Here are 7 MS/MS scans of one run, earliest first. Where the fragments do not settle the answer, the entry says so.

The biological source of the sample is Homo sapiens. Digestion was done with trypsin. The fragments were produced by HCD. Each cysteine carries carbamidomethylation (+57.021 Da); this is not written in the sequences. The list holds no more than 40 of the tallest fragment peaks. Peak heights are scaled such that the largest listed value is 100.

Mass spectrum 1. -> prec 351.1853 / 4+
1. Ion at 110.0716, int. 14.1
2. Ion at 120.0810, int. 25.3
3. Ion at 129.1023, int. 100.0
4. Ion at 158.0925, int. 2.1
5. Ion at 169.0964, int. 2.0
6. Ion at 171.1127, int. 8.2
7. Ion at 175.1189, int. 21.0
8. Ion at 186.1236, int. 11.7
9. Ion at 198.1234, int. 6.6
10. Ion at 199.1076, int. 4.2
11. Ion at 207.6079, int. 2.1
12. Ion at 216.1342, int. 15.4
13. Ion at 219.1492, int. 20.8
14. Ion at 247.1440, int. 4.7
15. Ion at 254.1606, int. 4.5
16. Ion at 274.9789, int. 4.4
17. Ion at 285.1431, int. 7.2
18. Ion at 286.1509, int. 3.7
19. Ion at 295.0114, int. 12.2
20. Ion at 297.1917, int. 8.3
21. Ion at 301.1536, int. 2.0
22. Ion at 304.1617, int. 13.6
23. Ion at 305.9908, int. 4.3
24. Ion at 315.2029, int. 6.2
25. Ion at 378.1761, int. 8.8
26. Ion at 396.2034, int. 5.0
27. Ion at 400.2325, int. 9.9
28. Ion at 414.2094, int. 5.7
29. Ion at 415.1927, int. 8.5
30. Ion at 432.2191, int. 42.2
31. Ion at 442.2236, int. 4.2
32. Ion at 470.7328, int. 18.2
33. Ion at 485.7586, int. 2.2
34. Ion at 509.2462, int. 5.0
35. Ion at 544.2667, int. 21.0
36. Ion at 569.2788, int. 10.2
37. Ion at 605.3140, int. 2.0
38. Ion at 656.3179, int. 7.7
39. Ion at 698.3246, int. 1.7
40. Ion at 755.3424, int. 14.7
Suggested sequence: SKVFGKGEHQER
Confidence: confident
Other candidates: none
Intensity explained: 66%
Bonds covered: 10 of 11
Protein's organism: Homo sapiens
Assignments:
1. Ion at 110.0716, int. 14.1 imm. H
2. Ion at 120.0810, int. 25.3 imm. F
3. Ion at 129.1023, int. 100.0 unknown
4. Ion at 158.0925, int. 2.1 y1-17
5. Ion at 169.0964, int. 2.0 unknown
6. Ion at 171.1127, int. 8.2 unknown
7. Ion at 175.1189, int. 21.0 y1
8. Ion at 186.1236, int. 11.7 int(GK)
9. Ion at 198.1234, int. 6.6 b2-18
10. Ion at 199.1076, int. 4.2 b2-17
11. Ion at 207.6079, int. 2.1 y3-18(2+)
12. Ion at 216.1342, int. 15.4 b2
13. Ion at 219.1492, int. 20.8 int(VF-28)
14. Ion at 247.1440, int. 4.7 int(VF)
15. Ion at 254.1606, int. 4.5 unknown
16. Ion at 274.9789, int. 4.4 unknown
17. Ion at 285.1431, int. 7.2 y4(2+)
18. Ion at 286.1509, int. 3.7 y2-18
19. Ion at 295.0114, int. 12.2 unknown
20. Ion at 297.1917, int. 8.3 b3-18
21. Ion at 301.1536, int. 2.0 unknown
22. Ion at 304.1617, int. 13.6 y2
23. Ion at 305.9908, int. 4.3 unknown
24. Ion at 315.2029, int. 6.2 b3
25. Ion at 378.1761, int. 8.8 y6(2+)
26. Ion at 396.2034, int. 5.0 y10(3+)
27. Ion at 400.2325, int. 9.9 unknown
28. Ion at 414.2094, int. 5.7 y3-18
29. Ion at 415.1927, int. 8.5 y3-17
30. Ion at 432.2191, int. 42.2 y3
31. Ion at 442.2236, int. 4.2 y7(2+)
32. Ion at 470.7328, int. 18.2 y8(2+)
33. Ion at 485.7586, int. 2.2 b9(2+)
34. Ion at 509.2462, int. 5.0 unknown
35. Ion at 544.2667, int. 21.0 y9(2+)
36. Ion at 569.2788, int. 10.2 y4
37. Ion at 605.3140, int. 2.0 unknown
38. Ion at 656.3179, int. 7.7 unknown
39. Ion at 698.3246, int. 1.7 y5
40. Ion at 755.3424, int. 14.7 y6

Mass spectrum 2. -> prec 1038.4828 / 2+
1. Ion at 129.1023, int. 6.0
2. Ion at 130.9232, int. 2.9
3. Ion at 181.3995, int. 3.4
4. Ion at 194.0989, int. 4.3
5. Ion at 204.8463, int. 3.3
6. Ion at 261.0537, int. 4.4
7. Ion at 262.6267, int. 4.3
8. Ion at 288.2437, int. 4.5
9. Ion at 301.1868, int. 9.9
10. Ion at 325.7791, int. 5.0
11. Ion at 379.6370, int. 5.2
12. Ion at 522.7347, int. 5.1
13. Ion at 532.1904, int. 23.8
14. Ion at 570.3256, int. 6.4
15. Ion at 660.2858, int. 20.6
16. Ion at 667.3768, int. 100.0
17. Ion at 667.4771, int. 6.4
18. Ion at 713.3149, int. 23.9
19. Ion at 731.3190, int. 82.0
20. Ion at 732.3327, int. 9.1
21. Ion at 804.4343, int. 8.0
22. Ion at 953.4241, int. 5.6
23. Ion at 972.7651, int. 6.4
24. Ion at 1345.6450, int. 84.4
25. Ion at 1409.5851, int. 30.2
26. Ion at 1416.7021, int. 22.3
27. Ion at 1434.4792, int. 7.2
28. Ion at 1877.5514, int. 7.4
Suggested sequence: SGEEEKAPSGGGGEHPPTAGPK
Confidence: probable
Other candidates: none
Intensity explained: 83%
Bonds covered: 7 of 21
Protein's organism: Homo sapiens
Assignments:
1. Ion at 129.1023, int. 6.0 y1-18
2. Ion at 130.9232, int. 2.9 unknown
3. Ion at 181.3995, int. 3.4 unknown
4. Ion at 194.0989, int. 4.3 unknown
5. Ion at 204.8463, int. 3.3 unknown
6. Ion at 261.0537, int. 4.4 unknown
7. Ion at 262.6267, int. 4.3 unknown
8. Ion at 288.2437, int. 4.5 unknown
9. Ion at 301.1868, int. 9.9 y3
10. Ion at 325.7791, int. 5.0 unknown
11. Ion at 379.6370, int. 5.2 unknown
12. Ion at 522.7347, int. 5.1 unknown
13. Ion at 532.1904, int. 23.8 b5
14. Ion at 570.3256, int. 6.4 y6
15. Ion at 660.2858, int. 20.6 b6
16. Ion at 667.3768, int. 100.0 y7
17. Ion at 667.4771, int. 6.4 unknown
18. Ion at 713.3149, int. 23.9 b7-18
19. Ion at 731.3190, int. 82.0 b7
20. Ion at 732.3327, int. 9.1 unknown
21. Ion at 804.4343, int. 8.0 y8
22. Ion at 953.4241, int. 5.6 unknown
23. Ion at 972.7651, int. 6.4 unknown
24. Ion at 1345.6450, int. 84.4 y15
25. Ion at 1409.5851, int. 30.2 b15
26. Ion at 1416.7021, int. 22.3 y16
27. Ion at 1434.4792, int. 7.2 unknown
28. Ion at 1877.5514, int. 7.4 unknown

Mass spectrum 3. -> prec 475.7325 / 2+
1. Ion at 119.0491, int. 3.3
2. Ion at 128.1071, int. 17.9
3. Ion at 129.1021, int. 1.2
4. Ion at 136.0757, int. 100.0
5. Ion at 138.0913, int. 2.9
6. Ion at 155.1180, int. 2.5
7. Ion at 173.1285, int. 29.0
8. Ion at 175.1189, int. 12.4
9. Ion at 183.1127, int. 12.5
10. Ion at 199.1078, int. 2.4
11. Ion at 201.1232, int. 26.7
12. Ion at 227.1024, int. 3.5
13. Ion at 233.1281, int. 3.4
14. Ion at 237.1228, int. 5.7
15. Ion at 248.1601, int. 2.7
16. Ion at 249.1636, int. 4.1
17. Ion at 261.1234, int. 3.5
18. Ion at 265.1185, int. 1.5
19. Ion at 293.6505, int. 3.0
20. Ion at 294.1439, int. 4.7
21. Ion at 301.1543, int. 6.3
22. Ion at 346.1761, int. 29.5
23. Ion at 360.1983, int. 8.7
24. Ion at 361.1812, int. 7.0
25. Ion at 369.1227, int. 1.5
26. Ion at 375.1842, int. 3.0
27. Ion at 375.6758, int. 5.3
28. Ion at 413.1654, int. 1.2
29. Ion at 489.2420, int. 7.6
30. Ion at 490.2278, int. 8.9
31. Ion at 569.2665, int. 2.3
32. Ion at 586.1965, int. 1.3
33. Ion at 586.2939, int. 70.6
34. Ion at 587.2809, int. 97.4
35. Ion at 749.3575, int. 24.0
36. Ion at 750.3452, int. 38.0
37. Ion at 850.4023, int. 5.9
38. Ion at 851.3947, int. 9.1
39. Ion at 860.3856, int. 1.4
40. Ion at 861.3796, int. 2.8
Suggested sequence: VTYPEAN[+0.9840]R
Confidence: confident
Other candidates: none
Intensity explained: 70%
Bonds covered: 6 of 7
Protein's organism: Homo sapiens
Assignments:
1. Ion at 119.0491, int. 3.3 unknown
2. Ion at 128.1071, int. 17.9 unknown
3. Ion at 129.1021, int. 1.2 unknown
4. Ion at 136.0757, int. 100.0 imm. Y
5. Ion at 138.0913, int. 2.9 unknown
6. Ion at 155.1180, int. 2.5 unknown
7. Ion at 173.1285, int. 29.0 a2
8. Ion at 175.1189, int. 12.4 y1
9. Ion at 183.1127, int. 12.5 b2-18
10. Ion at 199.1078, int. 2.4 int(PE-28)
11. Ion at 201.1232, int. 26.7 b2
12. Ion at 227.1024, int. 3.5 int(PE)
13. Ion at 233.1281, int. 3.4 int(YP-28)
14. Ion at 237.1228, int. 5.7 int(TY-28)
15. Ion at 248.1601, int. 2.7 unknown
16. Ion at 249.1636, int. 4.1 unknown
17. Ion at 261.1234, int. 3.5 int(YP)
18. Ion at 265.1185, int. 1.5 int(TY)
19. Ion at 293.6505, int. 3.0 unknown
20. Ion at 294.1439, int. 4.7 y5(2+)
21. Ion at 301.1543, int. 6.3 unknown
22. Ion at 346.1761, int. 29.5 b3-18
23. Ion at 360.1983, int. 8.7 unknown
24. Ion at 361.1812, int. 7.0 y3
25. Ion at 369.1227, int. 1.5 unknown
26. Ion at 375.1842, int. 3.0 unknown
27. Ion at 375.6758, int. 5.3 y6(2+)
28. Ion at 413.1654, int. 1.2 int(PEAN[+0.9840])
29. Ion at 489.2420, int. 7.6 unknown
30. Ion at 490.2278, int. 8.9 y4
31. Ion at 569.2665, int. 2.3 y5-18
32. Ion at 586.1965, int. 1.3 unknown
33. Ion at 586.2939, int. 70.6 unknown
34. Ion at 587.2809, int. 97.4 y5
35. Ion at 749.3575, int. 24.0 unknown
36. Ion at 750.3452, int. 38.0 y6
37. Ion at 850.4023, int. 5.9 unknown
38. Ion at 851.3947, int. 9.1 y7
39. Ion at 860.3856, int. 1.4 unknown
40. Ion at 861.3796, int. 2.8 unknown

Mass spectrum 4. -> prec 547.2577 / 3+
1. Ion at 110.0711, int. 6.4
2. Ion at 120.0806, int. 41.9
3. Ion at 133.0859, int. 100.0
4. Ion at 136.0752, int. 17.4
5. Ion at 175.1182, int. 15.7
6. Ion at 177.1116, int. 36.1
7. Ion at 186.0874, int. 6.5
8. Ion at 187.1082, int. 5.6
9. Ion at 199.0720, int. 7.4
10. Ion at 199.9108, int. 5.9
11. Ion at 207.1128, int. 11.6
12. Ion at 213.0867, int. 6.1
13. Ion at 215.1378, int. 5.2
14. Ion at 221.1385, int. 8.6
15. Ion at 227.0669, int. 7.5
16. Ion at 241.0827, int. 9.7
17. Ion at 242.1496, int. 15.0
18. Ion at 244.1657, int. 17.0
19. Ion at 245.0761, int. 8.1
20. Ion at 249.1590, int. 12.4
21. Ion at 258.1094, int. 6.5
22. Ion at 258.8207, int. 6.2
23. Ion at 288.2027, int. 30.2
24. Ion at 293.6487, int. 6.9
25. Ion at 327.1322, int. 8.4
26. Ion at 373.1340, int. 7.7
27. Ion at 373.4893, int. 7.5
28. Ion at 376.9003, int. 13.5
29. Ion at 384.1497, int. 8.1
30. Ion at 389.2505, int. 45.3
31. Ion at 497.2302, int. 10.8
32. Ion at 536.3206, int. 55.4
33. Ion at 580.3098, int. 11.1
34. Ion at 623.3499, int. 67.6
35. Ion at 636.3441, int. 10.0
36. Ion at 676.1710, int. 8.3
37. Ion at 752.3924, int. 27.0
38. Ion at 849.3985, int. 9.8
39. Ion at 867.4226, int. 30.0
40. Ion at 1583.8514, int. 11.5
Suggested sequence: GGASELQEDESFTLR isolated at M+1
Confidence: probable
Other candidates: none
Intensity explained: 54%
Bonds covered: 8 of 14
Protein's organism: Homo sapiens
Assignments:
1. Ion at 110.0711, int. 6.4 unknown
2. Ion at 120.0806, int. 41.9 imm. F
3. Ion at 133.0859, int. 100.0 unknown
4. Ion at 136.0752, int. 17.4 unknown
5. Ion at 175.1182, int. 15.7 y1
6. Ion at 177.1116, int. 36.1 unknown
7. Ion at 186.0874, int. 6.5 b3
8. Ion at 187.1082, int. 5.6 unknown
9. Ion at 199.0720, int. 7.4 unknown
10. Ion at 199.9108, int. 5.9 unknown
11. Ion at 207.1128, int. 11.6 unknown
12. Ion at 213.0867, int. 6.1 unknown
13. Ion at 215.1378, int. 5.2 int(TL)
14. Ion at 221.1385, int. 8.6 unknown
15. Ion at 227.0669, int. 7.5 int(ED-18)
16. Ion at 241.0827, int. 9.7 unknown
17. Ion at 242.1496, int. 15.0 int(LQ)
18. Ion at 244.1657, int. 17.0 unknown
19. Ion at 245.0761, int. 8.1 int(ED)
20. Ion at 249.1590, int. 12.4 unknown
21. Ion at 258.1094, int. 6.5 int(QE)
22. Ion at 258.8207, int. 6.2 unknown
23. Ion at 288.2027, int. 30.2 y2
24. Ion at 293.6487, int. 6.9 unknown
25. Ion at 327.1322, int. 8.4 unknown
26. Ion at 373.1340, int. 7.7 int(QED)
27. Ion at 373.4893, int. 7.5 unknown
28. Ion at 376.9003, int. 13.5 unknown
29. Ion at 384.1497, int. 8.1 b5-18
30. Ion at 389.2505, int. 45.3 y3
31. Ion at 497.2302, int. 10.8 b6-18
32. Ion at 536.3206, int. 55.4 y4
33. Ion at 580.3098, int. 11.1 unknown
34. Ion at 623.3499, int. 67.6 y5
35. Ion at 636.3441, int. 10.0 unknown
36. Ion at 676.1710, int. 8.3 unknown
37. Ion at 752.3924, int. 27.0 y6
38. Ion at 849.3985, int. 9.8 unknown
39. Ion at 867.4226, int. 30.0 y7
40. Ion at 1583.8514, int. 11.5 unknown

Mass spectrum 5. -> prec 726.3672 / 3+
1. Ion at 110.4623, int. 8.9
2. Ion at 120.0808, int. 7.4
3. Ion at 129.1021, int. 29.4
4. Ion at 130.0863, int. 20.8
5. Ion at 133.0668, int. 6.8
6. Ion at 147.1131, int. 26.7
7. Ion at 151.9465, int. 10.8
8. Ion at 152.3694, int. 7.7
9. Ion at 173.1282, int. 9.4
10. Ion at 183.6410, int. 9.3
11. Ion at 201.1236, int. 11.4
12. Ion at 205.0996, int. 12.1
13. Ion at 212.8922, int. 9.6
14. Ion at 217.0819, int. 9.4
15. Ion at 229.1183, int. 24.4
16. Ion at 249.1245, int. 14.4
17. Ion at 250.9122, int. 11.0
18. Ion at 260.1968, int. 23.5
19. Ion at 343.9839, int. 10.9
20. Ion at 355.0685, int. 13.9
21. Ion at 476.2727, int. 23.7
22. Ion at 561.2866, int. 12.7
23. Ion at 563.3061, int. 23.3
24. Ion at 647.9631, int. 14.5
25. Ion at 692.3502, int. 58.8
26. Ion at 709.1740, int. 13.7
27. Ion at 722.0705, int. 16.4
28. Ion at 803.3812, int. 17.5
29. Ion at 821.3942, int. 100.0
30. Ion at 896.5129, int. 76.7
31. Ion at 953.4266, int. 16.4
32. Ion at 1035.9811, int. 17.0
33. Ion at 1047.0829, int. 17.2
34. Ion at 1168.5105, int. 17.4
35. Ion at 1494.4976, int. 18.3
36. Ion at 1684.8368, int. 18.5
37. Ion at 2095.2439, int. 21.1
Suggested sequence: KPTVELLDLDTMEESSEIK
Confidence: probable
Other candidates: none
Intensity explained: 62%
Bonds covered: 8 of 18
Protein's organism: Homo sapiens
Assignments:
1. Ion at 110.4623, int. 8.9 unknown
2. Ion at 120.0808, int. 7.4 unknown
3. Ion at 129.1021, int. 29.4 y1-18
4. Ion at 130.0863, int. 20.8 y1-17
5. Ion at 133.0668, int. 6.8 unknown
6. Ion at 147.1131, int. 26.7 y1
7. Ion at 151.9465, int. 10.8 unknown
8. Ion at 152.3694, int. 7.7 unknown
9. Ion at 173.1282, int. 9.4 int(TV-28)
10. Ion at 183.6410, int. 9.3 unknown
11. Ion at 201.1236, int. 11.4 int(TV)
12. Ion at 205.0996, int. 12.1 unknown
13. Ion at 212.8922, int. 9.6 unknown
14. Ion at 217.0819, int. 9.4 int(DT)
15. Ion at 229.1183, int. 24.4 int(VE)
16. Ion at 249.1245, int. 14.4 unknown
17. Ion at 250.9122, int. 11.0 unknown
18. Ion at 260.1968, int. 23.5 y2
19. Ion at 343.9839, int. 10.9 unknown
20. Ion at 355.0685, int. 13.9 unknown
21. Ion at 476.2727, int. 23.7 y4
22. Ion at 561.2866, int. 12.7 unknown
23. Ion at 563.3061, int. 23.3 y5
24. Ion at 647.9631, int. 14.5 unknown
25. Ion at 692.3502, int. 58.8 y6
26. Ion at 709.1740, int. 13.7 unknown
27. Ion at 722.0705, int. 16.4 unknown
28. Ion at 803.3812, int. 17.5 y7-18
29. Ion at 821.3942, int. 100.0 y7
30. Ion at 896.5129, int. 76.7 b8
31. Ion at 953.4266, int. 16.4 unknown
32. Ion at 1035.9811, int. 17.0 unknown
33. Ion at 1047.0829, int. 17.2 unknown
34. Ion at 1168.5105, int. 17.4 y10
35. Ion at 1494.4976, int. 18.3 unknown
36. Ion at 1684.8368, int. 18.5 unknown
37. Ion at 2095.2439, int. 21.1 unknown

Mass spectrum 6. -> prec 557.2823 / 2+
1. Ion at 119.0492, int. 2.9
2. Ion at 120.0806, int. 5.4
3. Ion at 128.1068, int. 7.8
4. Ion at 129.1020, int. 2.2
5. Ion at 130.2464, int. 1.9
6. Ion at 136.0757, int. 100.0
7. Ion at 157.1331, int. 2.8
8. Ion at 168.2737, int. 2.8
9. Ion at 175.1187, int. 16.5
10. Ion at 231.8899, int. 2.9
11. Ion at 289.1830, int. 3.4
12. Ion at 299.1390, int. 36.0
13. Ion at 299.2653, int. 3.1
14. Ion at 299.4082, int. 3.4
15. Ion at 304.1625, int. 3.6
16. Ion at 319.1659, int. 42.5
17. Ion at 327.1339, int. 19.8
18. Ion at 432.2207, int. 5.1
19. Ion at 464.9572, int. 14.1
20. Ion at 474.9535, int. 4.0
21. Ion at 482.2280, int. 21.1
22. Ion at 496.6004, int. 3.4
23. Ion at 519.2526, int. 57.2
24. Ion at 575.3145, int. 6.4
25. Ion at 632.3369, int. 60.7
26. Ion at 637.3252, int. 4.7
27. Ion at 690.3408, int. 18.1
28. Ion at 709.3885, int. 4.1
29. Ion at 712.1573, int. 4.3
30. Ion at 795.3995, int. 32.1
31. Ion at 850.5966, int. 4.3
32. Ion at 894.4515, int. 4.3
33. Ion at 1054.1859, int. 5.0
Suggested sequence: [+42.0106]-IYYLSQER
Confidence: confident
Other candidates: none
Intensity explained: 80%
Bonds covered: 6 of 7
Protein's organism: Homo sapiens
Assignments:
1. Ion at 119.0492, int. 2.9 unknown
2. Ion at 120.0806, int. 5.4 unknown
3. Ion at 128.1068, int. 7.8 a1
4. Ion at 129.1020, int. 2.2 unknown
5. Ion at 130.2464, int. 1.9 unknown
6. Ion at 136.0757, int. 100.0 imm. Y
7. Ion at 157.1331, int. 2.8 unknown
8. Ion at 168.2737, int. 2.8 unknown
9. Ion at 175.1187, int. 16.5 y1
10. Ion at 231.8899, int. 2.9 unknown
11. Ion at 289.1830, int. 3.4 unknown
12. Ion at 299.1390, int. 36.0 int(YY-28)
13. Ion at 299.2653, int. 3.1 unknown
14. Ion at 299.4082, int. 3.4 unknown
15. Ion at 304.1625, int. 3.6 y2
16. Ion at 319.1659, int. 42.5 b2
17. Ion at 327.1339, int. 19.8 int(YY)
18. Ion at 432.2207, int. 5.1 y3
19. Ion at 464.9572, int. 14.1 unknown
20. Ion at 474.9535, int. 4.0 unknown
21. Ion at 482.2280, int. 21.1 b3
22. Ion at 496.6004, int. 3.4 unknown
23. Ion at 519.2526, int. 57.2 y4
24. Ion at 575.3145, int. 6.4 unknown
25. Ion at 632.3369, int. 60.7 y5
26. Ion at 637.3252, int. 4.7 unknown
27. Ion at 690.3408, int. 18.1 unknown
28. Ion at 709.3885, int. 4.1 unknown
29. Ion at 712.1573, int. 4.3 unknown
30. Ion at 795.3995, int. 32.1 y6
31. Ion at 850.5966, int. 4.3 unknown
32. Ion at 894.4515, int. 4.3 unknown
33. Ion at 1054.1859, int. 5.0 unknown

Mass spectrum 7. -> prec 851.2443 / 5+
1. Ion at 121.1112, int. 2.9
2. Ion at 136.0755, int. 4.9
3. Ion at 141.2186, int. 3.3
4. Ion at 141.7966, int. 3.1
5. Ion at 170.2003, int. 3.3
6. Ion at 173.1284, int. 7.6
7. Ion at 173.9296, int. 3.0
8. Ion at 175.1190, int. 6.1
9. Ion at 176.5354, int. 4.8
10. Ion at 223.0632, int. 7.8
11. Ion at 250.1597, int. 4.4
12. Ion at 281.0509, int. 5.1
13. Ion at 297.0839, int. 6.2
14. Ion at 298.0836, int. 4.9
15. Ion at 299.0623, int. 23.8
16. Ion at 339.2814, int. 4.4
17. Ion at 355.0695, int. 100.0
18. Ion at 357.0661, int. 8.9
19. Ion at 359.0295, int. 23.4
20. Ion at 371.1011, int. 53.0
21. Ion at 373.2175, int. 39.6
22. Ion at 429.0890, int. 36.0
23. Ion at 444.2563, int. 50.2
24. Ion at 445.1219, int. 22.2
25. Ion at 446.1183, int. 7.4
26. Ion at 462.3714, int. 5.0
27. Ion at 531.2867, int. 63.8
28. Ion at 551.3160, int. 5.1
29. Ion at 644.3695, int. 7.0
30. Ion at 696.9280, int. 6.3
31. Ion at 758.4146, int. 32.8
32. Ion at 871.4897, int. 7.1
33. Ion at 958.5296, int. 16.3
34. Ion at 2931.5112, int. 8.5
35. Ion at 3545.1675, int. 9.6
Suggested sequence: LPDFVNPVHYDLHVKPLLEEDTYTGTVSISINLSAPTR isolated at M+1
Confidence: possible
Other candidates: none
Assignments:
1. Ion at 121.1112, int. 2.9 unknown
2. Ion at 136.0755, int. 4.9 imm. Y
3. Ion at 141.2186, int. 3.3 unknown
4. Ion at 141.7966, int. 3.1 unknown
5. Ion at 170.2003, int. 3.3 unknown
6. Ion at 173.1284, int. 7.6 unknown
7. Ion at 173.9296, int. 3.0 unknown
8. Ion at 175.1190, int. 6.1 y1
9. Ion at 176.5354, int. 4.8 unknown
10. Ion at 223.0632, int. 7.8 unknown
11. Ion at 250.1597, int. 4.4 unknown
12. Ion at 281.0509, int. 5.1 unknown
13. Ion at 297.0839, int. 6.2 unknown
14. Ion at 298.0836, int. 4.9 unknown
15. Ion at 299.0623, int. 23.8 unknown
16. Ion at 339.2814, int. 4.4 unknown
17. Ion at 355.0695, int. 100.0 unknown
18. Ion at 357.0661, int. 8.9 unknown
19. Ion at 359.0295, int. 23.4 unknown
20. Ion at 371.1011, int. 53.0 unknown
21. Ion at 373.2175, int. 39.6 y3
22. Ion at 429.0890, int. 36.0 unknown
23. Ion at 444.2563, int. 50.2 y4
24. Ion at 445.1219, int. 22.2 unknown
25. Ion at 446.1183, int. 7.4 unknown
26. Ion at 462.3714, int. 5.0 unknown
27. Ion at 531.2867, int. 63.8 y5
28. Ion at 551.3160, int. 5.1 unknown
29. Ion at 644.3695, int. 7.0 y6
30. Ion at 696.9280, int. 6.3 unknown
31. Ion at 758.4146, int. 32.8 y7
32. Ion at 871.4897, int. 7.1 y8
33. Ion at 958.5296, int. 16.3 y9
34. Ion at 2931.5112, int. 8.5 unknown
35. Ion at 3545.1675, int. 9.6 unknown